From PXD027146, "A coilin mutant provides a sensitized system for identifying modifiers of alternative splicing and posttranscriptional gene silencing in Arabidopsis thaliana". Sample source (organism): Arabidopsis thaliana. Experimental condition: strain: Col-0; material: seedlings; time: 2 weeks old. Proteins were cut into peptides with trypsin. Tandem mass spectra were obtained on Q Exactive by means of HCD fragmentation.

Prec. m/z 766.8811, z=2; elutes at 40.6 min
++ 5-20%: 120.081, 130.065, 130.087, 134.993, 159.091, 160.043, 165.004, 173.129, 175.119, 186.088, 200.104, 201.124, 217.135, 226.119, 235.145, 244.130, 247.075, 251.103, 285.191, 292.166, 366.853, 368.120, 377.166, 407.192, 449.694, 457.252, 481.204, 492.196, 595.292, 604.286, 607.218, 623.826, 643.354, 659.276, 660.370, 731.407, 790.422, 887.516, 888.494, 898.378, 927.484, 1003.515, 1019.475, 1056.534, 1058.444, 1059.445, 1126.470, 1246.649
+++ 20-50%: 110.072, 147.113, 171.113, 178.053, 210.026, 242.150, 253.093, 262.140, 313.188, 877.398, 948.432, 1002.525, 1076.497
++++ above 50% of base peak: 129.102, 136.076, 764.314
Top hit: YVDVEHFSVPQGR (high)
Mods: none; Residues whose order the peaks leave open: Y1-V4, S8-V9, P10-G12
Fragment annotation:
m/z 136.076: Imm-Y
m/z 110.072: Imm-H
m/z 1076.497: b9
m/z 120.081: Imm-F
m/z 175.119: y1
m/z 643.354: y6
m/z 457.252: y4
m/z 790.422: y7
m/z 927.484: y8
m/z 1056.534: y9
m/z 481.204: int DVEH
m/z 235.145: a2